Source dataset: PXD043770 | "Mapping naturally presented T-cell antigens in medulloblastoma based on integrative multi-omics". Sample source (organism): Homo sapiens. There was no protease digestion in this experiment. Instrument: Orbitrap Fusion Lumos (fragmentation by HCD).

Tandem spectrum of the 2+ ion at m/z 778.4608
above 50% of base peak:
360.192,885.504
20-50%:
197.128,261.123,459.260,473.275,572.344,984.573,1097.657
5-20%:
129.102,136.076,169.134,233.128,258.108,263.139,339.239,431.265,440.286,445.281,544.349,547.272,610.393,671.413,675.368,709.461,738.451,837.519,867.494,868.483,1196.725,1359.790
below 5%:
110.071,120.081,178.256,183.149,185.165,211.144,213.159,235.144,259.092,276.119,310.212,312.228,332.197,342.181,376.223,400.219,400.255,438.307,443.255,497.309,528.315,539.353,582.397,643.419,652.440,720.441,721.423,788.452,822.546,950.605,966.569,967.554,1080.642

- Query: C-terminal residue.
  E (glutamate).

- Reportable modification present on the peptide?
  No.

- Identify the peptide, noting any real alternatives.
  {"VPYVIVPLKTGLQE": "99%"}

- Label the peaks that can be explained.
  885.504 is y8 | 360.192 is b3 | 572.344 is b5 | 459.260 is b4 | 984.573 is y9 | 261.123 is internal PY | 473.275 is internal PYVI | 197.128 is b2 | 1097.657 is y10 | 431.265 is a4 | 136.076 is Y immonium | 339.239 is internal PLK | 169.134 is a2 | 544.349 is a5 | 610.393 is internal PLKTGL | 675.368 is y6 | 233.128 is internal PY-CO | 671.413 is b6 | 1196.725 is y11 | 1359.790 is y12 | 868.483 is y8-NH3 | 263.139 is internal YV | 258.108 is y2-H2O | 547.272 is y5 | 867.494 is y8-H2O | 440.286 is internal PLKT | 643.419 is a6 | 376.223 is internal YVI | 276.119 is y2 | 259.092 is y2-NH3 | 235.144 is internal YV-CO | 211.144 is internal PL | 332.197 is a3 | 213.159 is internal VI | 788.452 is y7 | 438.307 is internal VPLK | 400.219 is internal TGLQ | 967.554 is y9-NH3 | 497.309 is internal PLKTG | 443.255 is y8^2 | 185.165 is internal VI-CO | 183.149 is internal PL-CO | 312.228 is internal VIV | 310.212 is internal IVP | 342.181 is b3-H2O | 400.255 is internal LKTG | 966.569 is y9-H2O

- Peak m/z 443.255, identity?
  The peak at m/z 443.255 belongs to y8^2, i.e. the last 8 residues (PLKTGLQE), charge 2+.

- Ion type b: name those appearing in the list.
  b2, b3, b4, b5 and b6.